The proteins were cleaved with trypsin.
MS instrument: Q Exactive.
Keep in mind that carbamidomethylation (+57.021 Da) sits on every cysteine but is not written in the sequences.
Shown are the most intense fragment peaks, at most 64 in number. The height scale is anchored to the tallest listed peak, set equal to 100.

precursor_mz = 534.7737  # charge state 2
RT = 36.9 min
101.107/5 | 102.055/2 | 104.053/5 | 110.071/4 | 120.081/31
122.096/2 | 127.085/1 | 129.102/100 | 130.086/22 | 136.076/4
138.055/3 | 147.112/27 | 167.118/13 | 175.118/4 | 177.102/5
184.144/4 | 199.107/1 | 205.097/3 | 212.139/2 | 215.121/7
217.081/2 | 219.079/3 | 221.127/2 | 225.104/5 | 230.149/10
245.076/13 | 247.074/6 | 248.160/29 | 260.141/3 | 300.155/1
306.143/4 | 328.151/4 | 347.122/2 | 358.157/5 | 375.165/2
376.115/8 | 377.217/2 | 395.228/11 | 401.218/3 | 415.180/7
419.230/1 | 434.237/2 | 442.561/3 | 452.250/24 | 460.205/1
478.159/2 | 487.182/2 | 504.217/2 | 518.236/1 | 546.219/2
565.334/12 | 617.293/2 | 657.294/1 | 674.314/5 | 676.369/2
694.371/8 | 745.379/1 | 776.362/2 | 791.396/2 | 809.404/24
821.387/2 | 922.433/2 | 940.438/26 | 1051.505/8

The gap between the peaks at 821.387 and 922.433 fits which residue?
A residue mass of 101.048, that of threonine (T), matches the observed gap of 101.046.

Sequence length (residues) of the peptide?
9 amino acid residues.

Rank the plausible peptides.
KMDELGFTK
Est. probability: 99%
Alternative assignments: n/a

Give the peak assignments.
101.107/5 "a1+" | 102.055/2 "immonium E" | 104.053/5 "immonium M" | 110.071/4 "unassigned" | 120.081/31 "immonium F"
122.096/2 "unassigned" | 127.085/1 "unassigned" | 129.102/100 "y1-H2O+" | 130.086/22 "y1-NH3+" | 136.076/4 "unassigned"
138.055/3 "unassigned" | 147.112/27 "y1+" | 167.118/13 "unassigned" | 175.118/4 "unassigned" | 177.102/5 "internal GF-CO"
184.144/4 "unassigned" | 199.107/1 "unassigned" | 205.097/3 "internal GF" | 212.139/2 "unassigned" | 215.121/7 "unassigned"
217.081/2 "internal DE-CO" | 219.079/3 "internal MD-CO" | 221.127/2 "unassigned" | 225.104/5 "unassigned" | 230.149/10 "y2-H2O+"
245.076/13 "internal DE" | 247.074/6 "internal MD" | 248.160/29 "y2+" | 260.141/3 "b2+" | 300.155/1 "internal ELG"
306.143/4 "internal GFT" | 328.151/4 "unassigned" | 347.122/2 "unassigned" | 358.157/5 "internal DEL" | 375.165/2 "b3+"
376.115/8 "internal MDE" | 377.217/2 "y3-H2O+" | 395.228/11 "y3+" | 401.218/3 "unassigned" | 415.180/7 "internal DELG"
419.230/1 "internal LGFT" | 434.237/2 "y4-H2O+" | 442.561/3 "unassigned" | 452.250/24 "y4+" | 460.205/1 "unassigned"
478.159/2 "unassigned" | 487.182/2 "b4-NH3+" | 504.217/2 "b4+" | 518.236/1 "unassigned" | 546.219/2 "unassigned"
565.334/12 "y5+" | 617.293/2 "b5+" | 657.294/1 "b6-NH3+" | 674.314/5 "b6+" | 676.369/2 "y6-H2O+"
694.371/8 "y6+" | 745.379/1 "unassigned" | 776.362/2 "unassigned" | 791.396/2 "y7-H2O+" | 809.404/24 "y7+"
821.387/2 "b7+" | 922.433/2 "b8+" | 940.438/26 "y8+" | 1051.505/8 "unassigned"

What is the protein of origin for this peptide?
Peptidase M20 dimerisation domain-containing protein (HMPREF9195_00458, A0AA87TFN8, Treponema medium), residues 46 to 54.

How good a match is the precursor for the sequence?
The expected m/z is 534.7733, making the error +0.7 ppm.

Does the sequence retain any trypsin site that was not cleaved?
1 missed: after K1.

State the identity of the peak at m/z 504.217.
m/z 504.217 is assigned as b4+, that is, the first 4 residues (KMDE), charge 1+.